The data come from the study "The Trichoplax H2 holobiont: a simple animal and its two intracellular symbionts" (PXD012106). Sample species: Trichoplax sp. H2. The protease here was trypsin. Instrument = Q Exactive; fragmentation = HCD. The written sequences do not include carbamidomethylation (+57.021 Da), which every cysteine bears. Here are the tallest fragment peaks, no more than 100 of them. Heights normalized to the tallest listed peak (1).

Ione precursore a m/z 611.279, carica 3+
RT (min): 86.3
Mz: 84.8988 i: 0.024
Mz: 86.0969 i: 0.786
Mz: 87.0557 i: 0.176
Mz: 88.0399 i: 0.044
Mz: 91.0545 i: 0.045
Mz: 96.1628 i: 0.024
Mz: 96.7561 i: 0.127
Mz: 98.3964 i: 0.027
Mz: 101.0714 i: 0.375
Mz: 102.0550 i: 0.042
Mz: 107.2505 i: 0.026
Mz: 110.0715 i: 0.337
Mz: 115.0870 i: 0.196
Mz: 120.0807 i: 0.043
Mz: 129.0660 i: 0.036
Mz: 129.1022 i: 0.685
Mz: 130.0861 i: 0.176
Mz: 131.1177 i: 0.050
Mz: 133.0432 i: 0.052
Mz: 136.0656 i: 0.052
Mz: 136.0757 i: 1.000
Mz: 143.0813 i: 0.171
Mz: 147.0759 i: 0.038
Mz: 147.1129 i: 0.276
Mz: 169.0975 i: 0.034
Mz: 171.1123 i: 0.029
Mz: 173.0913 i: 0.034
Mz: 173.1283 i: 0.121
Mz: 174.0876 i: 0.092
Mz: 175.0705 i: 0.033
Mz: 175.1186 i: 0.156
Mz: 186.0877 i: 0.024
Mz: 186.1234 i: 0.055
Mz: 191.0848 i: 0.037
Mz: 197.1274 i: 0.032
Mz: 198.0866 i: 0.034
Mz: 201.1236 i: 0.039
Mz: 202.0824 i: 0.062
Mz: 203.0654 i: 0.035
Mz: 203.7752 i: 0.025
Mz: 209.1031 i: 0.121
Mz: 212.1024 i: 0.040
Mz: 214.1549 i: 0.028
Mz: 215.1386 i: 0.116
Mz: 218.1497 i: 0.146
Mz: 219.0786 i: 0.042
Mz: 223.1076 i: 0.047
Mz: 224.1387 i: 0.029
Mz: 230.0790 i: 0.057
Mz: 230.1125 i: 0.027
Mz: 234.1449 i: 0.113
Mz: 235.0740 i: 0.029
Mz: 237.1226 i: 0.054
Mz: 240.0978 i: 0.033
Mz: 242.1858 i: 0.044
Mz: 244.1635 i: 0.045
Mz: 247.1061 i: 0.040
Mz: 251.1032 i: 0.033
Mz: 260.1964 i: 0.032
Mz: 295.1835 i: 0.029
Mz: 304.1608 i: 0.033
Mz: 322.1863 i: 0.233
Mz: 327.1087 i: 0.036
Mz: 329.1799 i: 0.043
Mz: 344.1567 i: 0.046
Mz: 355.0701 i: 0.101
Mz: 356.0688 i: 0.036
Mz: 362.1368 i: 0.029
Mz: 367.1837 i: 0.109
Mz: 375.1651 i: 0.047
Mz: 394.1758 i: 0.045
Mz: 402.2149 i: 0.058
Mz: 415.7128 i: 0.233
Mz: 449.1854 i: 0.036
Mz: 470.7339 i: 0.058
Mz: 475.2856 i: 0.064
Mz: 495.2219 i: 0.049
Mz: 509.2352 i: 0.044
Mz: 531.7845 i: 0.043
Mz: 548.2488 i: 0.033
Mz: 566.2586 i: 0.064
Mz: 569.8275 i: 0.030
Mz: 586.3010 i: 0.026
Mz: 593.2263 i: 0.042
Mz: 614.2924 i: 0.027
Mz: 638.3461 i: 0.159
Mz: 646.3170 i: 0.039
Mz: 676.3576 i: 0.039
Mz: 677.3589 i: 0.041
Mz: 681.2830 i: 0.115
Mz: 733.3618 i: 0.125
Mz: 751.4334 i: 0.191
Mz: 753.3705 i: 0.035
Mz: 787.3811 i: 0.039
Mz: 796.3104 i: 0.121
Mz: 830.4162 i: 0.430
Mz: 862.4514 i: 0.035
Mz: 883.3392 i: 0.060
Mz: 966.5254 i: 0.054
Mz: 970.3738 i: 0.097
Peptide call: IKCPSLYSSDDATCSK
Probability: 0.99
Formula: C75H122N20O29S2
Calculated monoisotopic mass: 1830.8128 Da
Cleavages seen: 12 of 15
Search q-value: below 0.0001
Residues the ladder does not order: I1-K2, P4-S5, L6-Y7
Interpreted peaks: 86.10: Imm-L/I, 88.04: Imm-D, 129.10: y1-H2O, 130.09: y1-NH3, 133.04: Imm-C(cam), 136.08: Imm-Y, 147.11: y1, 234.14: y2, 242.19: b2, 394.18: y3, 402.21: b3, 495.22: y4, 548.25: y5-H2O, 566.26: y5, 586.30: b5, 681.28: y6, 796.31: y7, 862.45: b7, 883.34: y8, 970.37: y9
Another precursor seems to contribute: AANSQLYSQIK, 2+, precursor 611.82. Ions: 143.08: b2, 260.20: y2, 344.16: b4, 475.29: y4, 638.35: y5, 751.43: y6, 966.53: y8